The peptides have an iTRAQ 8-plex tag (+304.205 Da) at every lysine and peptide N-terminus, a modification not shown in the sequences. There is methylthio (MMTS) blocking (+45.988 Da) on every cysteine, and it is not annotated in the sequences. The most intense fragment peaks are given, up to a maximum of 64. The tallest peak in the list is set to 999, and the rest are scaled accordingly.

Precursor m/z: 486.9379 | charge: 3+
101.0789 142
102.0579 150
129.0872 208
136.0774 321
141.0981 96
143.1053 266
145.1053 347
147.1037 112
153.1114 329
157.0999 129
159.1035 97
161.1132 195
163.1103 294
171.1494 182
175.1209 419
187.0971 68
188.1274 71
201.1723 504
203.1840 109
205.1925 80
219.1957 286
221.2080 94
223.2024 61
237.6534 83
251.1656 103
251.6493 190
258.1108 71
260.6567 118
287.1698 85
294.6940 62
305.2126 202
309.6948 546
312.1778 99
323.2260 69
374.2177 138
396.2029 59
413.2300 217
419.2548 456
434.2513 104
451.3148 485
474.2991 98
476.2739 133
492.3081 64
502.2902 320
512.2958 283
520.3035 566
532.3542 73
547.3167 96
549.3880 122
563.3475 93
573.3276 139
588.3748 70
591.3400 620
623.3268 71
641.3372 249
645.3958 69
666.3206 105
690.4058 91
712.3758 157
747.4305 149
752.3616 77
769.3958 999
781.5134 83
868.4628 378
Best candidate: NTAVGAEVTHR
Confidence: 99%
Runners-up: none close
Molecular formula: C54[13C]7H103N20[15N]O20
Calculated monoisotopic mass: 1457.7893 Da
Matched intensity: 45%
Measured neutral mass: 1457.792 Da
Order taken from the database: none
Assignments:
y1 175.1209
y2 312.1778
y3 413.2300
y4 512.2958
y5 641.3372
y6 712.3758
y7 769.3958
y8 868.4628
b1 419.2548
b2 520.3035
b3 591.3400
b4 690.4058
b5 747.4305
y3-NH3 396.2029
y5-H2O 623.3268
y7-NH3 752.3616
b2-H2O 502.2902
b3-H2O 573.3276
a2 492.3081
a3 563.3475
GAE internal 258.1108
whole tag 305.2126

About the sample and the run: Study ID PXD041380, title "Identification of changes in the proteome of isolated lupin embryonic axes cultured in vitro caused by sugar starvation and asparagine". The study covers Lupinus albus and Lupinus mutabilis. Experimental condition: material: embryonic axes; time: 96 h in vitro culture; medium: Heller medium. Proteins were digested with trypsin. Instrument = Q Exactive.